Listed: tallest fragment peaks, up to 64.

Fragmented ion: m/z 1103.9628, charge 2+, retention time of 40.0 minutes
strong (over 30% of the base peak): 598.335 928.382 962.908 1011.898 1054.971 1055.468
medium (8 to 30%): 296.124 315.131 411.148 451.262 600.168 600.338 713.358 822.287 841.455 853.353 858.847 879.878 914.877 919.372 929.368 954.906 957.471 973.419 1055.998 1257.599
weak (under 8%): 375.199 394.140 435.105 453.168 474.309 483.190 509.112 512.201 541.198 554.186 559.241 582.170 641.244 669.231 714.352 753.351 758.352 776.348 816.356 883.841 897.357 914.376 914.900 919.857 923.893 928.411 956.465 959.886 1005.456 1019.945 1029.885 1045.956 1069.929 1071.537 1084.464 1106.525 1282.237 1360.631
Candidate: ALPS[+79.9663]EDEEGQDDKDFYLR (99%)
Elemental formula: C91H136N23O39P | Error: +0.3 ppm | Matched intensity: 47% | Bonds covered: 8 of 17 | Protein: Nesprin-1 (SYNE1, Q8NF91) | Taxon: Homo sapiens | Precursor neutral mass: 2205.911 Da | Order not fixed by the main ion series: A1-L2, P3-S4, E5-E7, E8-D11, Y16-R18
Assignments: {"internal-EGQ": 315.131, "y_3": 451.262, "y_4": 598.335, "y_5": 713.358, "b_7": 822.287, "y_6": 841.455, "b_8-H3PO4": 853.353, "y_14++": 879.878, "y_15-H3PO4++": 914.376, "y_7": 956.465, "y_16-H3PO4++": 962.908, "y_16++": 1011.898, "prec-H3PO4++": 1054.971, "prec-H3PO4++ isotope": 1055.468}

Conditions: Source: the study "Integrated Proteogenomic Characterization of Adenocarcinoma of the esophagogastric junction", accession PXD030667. Species: Homo sapiens. Tissue ground in liquid nitrogen, Triton X-100 lysis, TCA precipitation, trypsin digestion; IMAC phosphopeptide enrichment for phosphoproteome; nanoElute nanoLC on 25 cm C18 column, timsTOF Pro in PASEF mode. The protein sample was treated with trypsin for digestion.